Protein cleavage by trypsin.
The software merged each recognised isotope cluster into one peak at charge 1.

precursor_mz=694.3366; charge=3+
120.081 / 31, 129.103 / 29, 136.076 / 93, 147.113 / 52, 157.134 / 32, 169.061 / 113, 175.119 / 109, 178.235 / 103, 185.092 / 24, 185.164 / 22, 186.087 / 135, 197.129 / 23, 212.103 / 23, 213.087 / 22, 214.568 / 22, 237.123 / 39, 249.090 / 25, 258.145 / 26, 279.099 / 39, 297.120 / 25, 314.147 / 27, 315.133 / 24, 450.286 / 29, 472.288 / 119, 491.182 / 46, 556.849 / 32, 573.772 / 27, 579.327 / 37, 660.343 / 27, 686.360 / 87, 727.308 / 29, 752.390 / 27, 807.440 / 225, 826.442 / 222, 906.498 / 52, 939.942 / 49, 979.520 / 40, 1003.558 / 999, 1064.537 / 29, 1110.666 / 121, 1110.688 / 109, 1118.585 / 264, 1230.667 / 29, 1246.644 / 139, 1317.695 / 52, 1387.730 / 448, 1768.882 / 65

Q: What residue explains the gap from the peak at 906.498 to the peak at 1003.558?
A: The observed gap, 97.060, agrees with the residue mass of proline (P), 97.053.

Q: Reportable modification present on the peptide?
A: Yes, deamidation on N14.

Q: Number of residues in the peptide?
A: 18 residues.

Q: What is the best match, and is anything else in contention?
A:
1) GQQTYDAAQDPVLN[Deamidated]EFKR, 95%

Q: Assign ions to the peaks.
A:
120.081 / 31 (immonium F), 129.103 / 29 (unknown), 136.076 / 93 (immonium Y), 147.113 / 52 (unknown), 157.134 / 32 (unknown), 169.061 / 113 (b2-NH3), 175.119 / 109 (y1), 178.235 / 103 (unknown), 185.092 / 24 (int DP-CO), 185.164 / 22 (unknown), 186.087 / 135 (b2), 197.129 / 23 (int PV), 212.103 / 23 (unknown), 213.087 / 22 (int DP), 214.568 / 22 (unknown), 237.123 / 39 (unknown), 249.090 / 25 (unknown), 258.145 / 26 (unknown), 279.099 / 39 (int YD), 297.120 / 25 (b3-NH3), 314.147 / 27 (b3), 315.133 / 24 (int AQD), 450.286 / 29 (y3), 472.288 / 119 (unknown), 491.182 / 46 (unknown), 556.849 / 32 (unknown), 573.772 / 27 (unknown), 579.327 / 37 (y4), 660.343 / 27 (unknown), 686.360 / 87 (unknown), 727.308 / 29 (unknown), 752.390 / 27 (unknown), 807.440 / 225 (y6), 826.442 / 222 (unknown), 906.498 / 52 (y7), 939.942 / 49 (y16-NH3^2), 979.520 / 40 (unknown), 1003.558 / 999 (y8), 1064.537 / 29 (unknown), 1110.666 / 121 (unknown), 1110.688 / 109 (unknown), 1118.585 / 264 (y9), 1230.667 / 29 (unknown), 1246.644 / 139 (y10), 1317.695 / 52 (y11), 1387.730 / 448 (unknown), 1768.882 / 65 (unknown)

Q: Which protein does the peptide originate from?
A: Probable rRNA-processing protein EBP2 homolog (LOC113495264, A0A7E5VN60, Trichoplusia ni), residues 100 to 117.

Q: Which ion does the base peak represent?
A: The signal at m/z 1003.558 is annotated y8: the last 8 residues (PVLNEFKR), charge 1+.

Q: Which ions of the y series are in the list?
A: y1, y3, y4, y6, y7, y8, y9, y10 and y11.

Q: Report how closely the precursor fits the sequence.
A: The calculated m/z is 694.3360, so the error is +0.9 ppm.